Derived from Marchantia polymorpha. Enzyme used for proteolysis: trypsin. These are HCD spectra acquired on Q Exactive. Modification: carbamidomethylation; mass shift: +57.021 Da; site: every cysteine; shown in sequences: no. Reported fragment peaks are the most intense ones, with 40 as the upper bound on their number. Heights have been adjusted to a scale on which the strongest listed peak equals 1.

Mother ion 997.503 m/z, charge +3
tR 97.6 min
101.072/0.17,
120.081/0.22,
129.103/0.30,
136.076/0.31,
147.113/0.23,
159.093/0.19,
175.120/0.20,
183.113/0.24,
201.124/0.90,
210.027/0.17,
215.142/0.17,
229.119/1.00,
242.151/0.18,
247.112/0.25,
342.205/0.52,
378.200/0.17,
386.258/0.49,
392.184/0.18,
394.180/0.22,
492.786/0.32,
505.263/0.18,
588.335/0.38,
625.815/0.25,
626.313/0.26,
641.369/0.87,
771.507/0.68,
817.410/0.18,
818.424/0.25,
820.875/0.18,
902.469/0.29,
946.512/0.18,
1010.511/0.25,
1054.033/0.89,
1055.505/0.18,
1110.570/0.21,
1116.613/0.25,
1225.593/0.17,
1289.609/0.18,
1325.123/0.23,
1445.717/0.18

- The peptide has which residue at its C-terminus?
  Residue: lysine (K).

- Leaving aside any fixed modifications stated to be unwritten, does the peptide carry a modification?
  No, none.

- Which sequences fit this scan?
  #1 DIIAEDNISTDGLTSDVDGLKETPLSGSK (0.90)

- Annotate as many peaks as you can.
  129.103 (y1-H2O), 147.113 (y1), 201.124 (a2), 229.119 (b2), 342.205 (b3), 378.200 (y4), 588.335 (y6), 817.410 (y16++), 818.424 (y8), 902.469 (y18++), 946.512 (y9), 1010.511 (y20++), 1054.033 (y21++), 1055.505 (b10-NH3), 1110.570 (y22++), 1116.613 (y11), 1289.609 (y25++), 1325.123 (y26++)

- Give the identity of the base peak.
  Identity of m/z 229.119: b2 - the first 2 residues (DI), charge 1+.